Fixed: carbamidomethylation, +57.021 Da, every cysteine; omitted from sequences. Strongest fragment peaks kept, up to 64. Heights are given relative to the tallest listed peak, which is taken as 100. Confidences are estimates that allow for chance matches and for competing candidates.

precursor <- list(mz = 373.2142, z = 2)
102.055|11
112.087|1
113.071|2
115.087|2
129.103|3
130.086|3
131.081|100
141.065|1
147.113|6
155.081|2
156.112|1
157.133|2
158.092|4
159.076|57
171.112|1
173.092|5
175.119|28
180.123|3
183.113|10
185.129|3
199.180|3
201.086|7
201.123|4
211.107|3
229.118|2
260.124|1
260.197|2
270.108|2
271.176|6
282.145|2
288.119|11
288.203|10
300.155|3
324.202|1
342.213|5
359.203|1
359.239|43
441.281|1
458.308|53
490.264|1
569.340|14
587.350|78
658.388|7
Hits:
1) SAEVALR (prob. 0.99)
Molecular formula: C31H56N10O11 | Theoretical neutral mass: 744.4130 Da | Mass error: +1.1 ppm | Intensity explained: 92% | Cleavages seen: 6 of 6 | Protein's organism: Marchantia polymorpha | Measured neutral mass: 744.414 Da | Residues the ladder does not order: none
Identified fragments:
- 102.06: imm. E
- 112.09: imm. R-NH3
- 131.08: a2
- 141.07: b2-H2O
- 157.13: internal-AL-CO
- 158.09: y1-NH3
- 159.08: b2
- 171.11: internal-VA
- 173.09: internal-AE-CO
- 175.12: y1
- 185.13: internal-AL
- 201.09: internal-AE
- 201.12: internal-EV-CO
- 211.11: internal-EV-H2O
- 229.12: internal-EV
- 260.12: a3
- 270.11: b3-H2O
- 271.18: y2-NH3
- 282.15: internal-AEV-H2O
- 288.12: b3
- 288.20: y2
- 300.16: internal-AEV
- 342.21: y3-NH3
- 359.24: y3
- 441.28: y4-NH3
- 458.31: y4
- 569.34: y5-H2O
- 587.35: y5
- 658.39: y6

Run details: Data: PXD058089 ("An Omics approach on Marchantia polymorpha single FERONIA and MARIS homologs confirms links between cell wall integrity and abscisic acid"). In terms of species, the sample is from Marchantia polymorpha. Sample details: run type: fraction series; material: thallus with rhizoids; pooled conditions: Tak-1, Tak-2, Mpfer-1, Mpmri-1; extract: strong cation exchange fractionation; fraction: SCX fraction 6. Proteolysis: trypsin. The fragmentation method was HCD, and the measurements were made on Q Exactive Plus.